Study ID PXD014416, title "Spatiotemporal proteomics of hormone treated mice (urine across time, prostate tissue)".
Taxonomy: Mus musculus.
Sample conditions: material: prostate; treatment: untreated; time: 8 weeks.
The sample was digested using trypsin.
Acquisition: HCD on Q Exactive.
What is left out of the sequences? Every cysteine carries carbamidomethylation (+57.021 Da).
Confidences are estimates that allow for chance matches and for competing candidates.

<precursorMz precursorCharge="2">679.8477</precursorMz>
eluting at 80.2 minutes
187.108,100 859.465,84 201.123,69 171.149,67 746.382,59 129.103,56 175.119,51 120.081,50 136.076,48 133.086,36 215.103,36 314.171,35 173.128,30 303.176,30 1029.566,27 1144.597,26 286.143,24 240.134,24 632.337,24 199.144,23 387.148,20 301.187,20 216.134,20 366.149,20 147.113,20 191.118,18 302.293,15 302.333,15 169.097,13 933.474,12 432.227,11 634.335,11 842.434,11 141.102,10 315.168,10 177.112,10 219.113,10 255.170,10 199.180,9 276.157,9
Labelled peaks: {"y1": 175.119, "y2": 303.176, "y3": 432.227, "y5": 632.337, "y6": 746.382, "y7": 859.465, "y9": 1029.566, "y10": 1144.597, "b2": 215.103, "b4": 387.148, "y7-NH3": 842.434, "a2": 187.108, "SL-CO internal": 173.128, "SL internal": 201.123, "LNS internal": 315.168}
Proposed peptide: DVDGLLNSLEQR
Chance of being right: 99%
PTMs: none; Calculated mass: 1357.6838 Da; Mass error: -2.1 ppm; Backbone bonds with an ion: 9 of 11; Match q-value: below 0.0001; Source protein: A-kinase anchor protein 9 (Akap9, Q70FJ1); Taxon: Mus musculus; Neutral mass: 1357.681 Da